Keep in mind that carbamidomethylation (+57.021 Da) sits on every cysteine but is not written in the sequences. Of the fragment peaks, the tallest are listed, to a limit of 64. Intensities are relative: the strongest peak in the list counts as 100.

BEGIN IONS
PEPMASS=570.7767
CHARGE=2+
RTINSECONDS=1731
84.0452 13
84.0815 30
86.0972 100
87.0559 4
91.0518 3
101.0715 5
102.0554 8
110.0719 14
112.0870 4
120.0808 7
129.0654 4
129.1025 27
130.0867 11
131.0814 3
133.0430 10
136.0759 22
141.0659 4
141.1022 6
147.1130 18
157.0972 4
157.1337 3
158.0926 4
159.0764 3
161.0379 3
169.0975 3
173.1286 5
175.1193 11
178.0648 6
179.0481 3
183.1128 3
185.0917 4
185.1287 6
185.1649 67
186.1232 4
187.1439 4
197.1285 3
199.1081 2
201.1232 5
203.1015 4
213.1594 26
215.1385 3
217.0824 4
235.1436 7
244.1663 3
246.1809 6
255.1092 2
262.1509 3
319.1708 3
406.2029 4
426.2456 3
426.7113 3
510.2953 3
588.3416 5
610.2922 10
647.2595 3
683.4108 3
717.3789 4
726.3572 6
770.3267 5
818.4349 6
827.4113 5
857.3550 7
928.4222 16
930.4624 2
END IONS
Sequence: VLASCGFSSGR
P(correct): 0.99
Formula: C47H77N15O16S; Explained intensity: 47%; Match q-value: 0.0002; Precursor neutral mass: 1139.539 Da; Order taken from the database: V1-L2, G6-F7, S9-G10
Assignments: 86.0972: immonium L/I, 185.1649: a2, 213.1594: b2, 175.1193: y1, 610.2922: y6, 133.0430: immonium C(cam), 120.0808: immonium F, 857.3550: y8, 185.1287: internal LA, 770.3267: y7, 141.0659: internal AS-H2O, 406.2029: y4, 158.0926: y1-NH3, 112.0870: immonium R-NH3, 157.1337: internal LA-CO, 319.1708: y3, 131.0814: internal AS-CO, 159.0764: internal AS

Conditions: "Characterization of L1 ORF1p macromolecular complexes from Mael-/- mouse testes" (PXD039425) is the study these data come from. Organism(s): Mus musculus. Conditions of this sample: strain: C57BL/6; material: testis extract; genotype: Mael knockout; time: 3 months of age; treatment: anti-ORF1p immunoprecipitation; rnase treatment: RNase A, T1 and I. Cleavage enzyme: trypsin. Spectra were recorded on Q Exactive using HCD fragmentation.